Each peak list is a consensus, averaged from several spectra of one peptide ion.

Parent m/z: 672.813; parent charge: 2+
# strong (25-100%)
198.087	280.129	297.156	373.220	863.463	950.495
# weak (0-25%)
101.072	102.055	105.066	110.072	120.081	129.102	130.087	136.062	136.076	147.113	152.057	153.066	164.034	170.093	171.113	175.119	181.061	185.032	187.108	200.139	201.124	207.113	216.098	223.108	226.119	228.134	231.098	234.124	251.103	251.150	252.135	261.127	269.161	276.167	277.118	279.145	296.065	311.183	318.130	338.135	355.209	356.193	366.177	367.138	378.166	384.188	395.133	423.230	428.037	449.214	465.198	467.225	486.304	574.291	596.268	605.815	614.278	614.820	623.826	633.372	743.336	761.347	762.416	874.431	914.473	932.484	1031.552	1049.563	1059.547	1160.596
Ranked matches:
* S[Phospho]QVSTEFIPTR (firm, 99%)
Mods: phosphorylation on S1
Chemical formula: C55H90N15O22P
Theoretical neutral mass: 1343.6122 Da
Bond coverage: 9 of 10
From protein: Molybdenum cofactor biosynthesis protein B (moaB, P0AEZ9)
Position in protein: 2-12
Order not shown by the fragments: S1-Q2
Peak assignments: y8 (950.495), y3 (373.220), b3-H3PO4 (297.156), b2-H3PO4 (198.087), y7 (863.463), y5 (633.372), y9 (1049.563), y6 (762.416), b2 (296.065), y4 (486.304), y1 (175.119), b3 (395.133), b4-H3PO4 (384.188), y3-NH3 (356.193), prec-H3PO4^2 (623.826), a3 (367.138), b7-H3PO4 (761.347), immonium F (120.081), y8-H2O (932.484), b6-H3PO4 (614.278), b8-H3PO4 (874.431), internal TE (231.098), internal STEF (465.198), y10-NH3 (1160.596), immonium E (102.055), immonium Q (101.072), internal VS (187.108), y2 (276.167), internal STE (318.130), internal QV-CO (200.139), internal QV (228.134), internal EF (277.118), y9-H2O (1031.552), internal TEF (378.166), y3-H2O (355.209), y7-H2O^2 (423.230)

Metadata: The sample material stems from Escherichia coli. Fragmentation by HCD.